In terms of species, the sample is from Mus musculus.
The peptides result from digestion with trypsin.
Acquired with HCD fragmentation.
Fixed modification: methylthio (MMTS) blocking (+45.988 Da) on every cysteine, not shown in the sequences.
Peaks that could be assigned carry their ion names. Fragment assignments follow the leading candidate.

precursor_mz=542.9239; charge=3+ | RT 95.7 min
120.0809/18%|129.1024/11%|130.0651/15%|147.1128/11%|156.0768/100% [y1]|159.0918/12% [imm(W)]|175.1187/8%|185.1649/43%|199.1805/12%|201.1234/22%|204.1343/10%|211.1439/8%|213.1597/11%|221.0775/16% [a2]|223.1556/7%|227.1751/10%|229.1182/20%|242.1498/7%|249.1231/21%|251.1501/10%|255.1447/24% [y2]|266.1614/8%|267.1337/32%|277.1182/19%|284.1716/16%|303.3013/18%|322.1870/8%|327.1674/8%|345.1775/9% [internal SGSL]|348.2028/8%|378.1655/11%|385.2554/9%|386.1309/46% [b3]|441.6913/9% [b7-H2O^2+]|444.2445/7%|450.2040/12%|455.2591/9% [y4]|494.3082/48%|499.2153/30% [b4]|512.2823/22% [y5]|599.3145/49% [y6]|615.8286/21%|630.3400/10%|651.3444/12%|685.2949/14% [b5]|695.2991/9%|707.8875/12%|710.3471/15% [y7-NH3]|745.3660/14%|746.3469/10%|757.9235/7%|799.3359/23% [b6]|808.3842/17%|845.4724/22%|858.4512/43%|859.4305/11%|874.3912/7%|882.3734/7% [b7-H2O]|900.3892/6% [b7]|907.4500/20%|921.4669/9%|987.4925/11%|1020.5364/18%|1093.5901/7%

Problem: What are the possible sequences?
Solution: CVHIWNTQSGSLVH
Reliability: 99%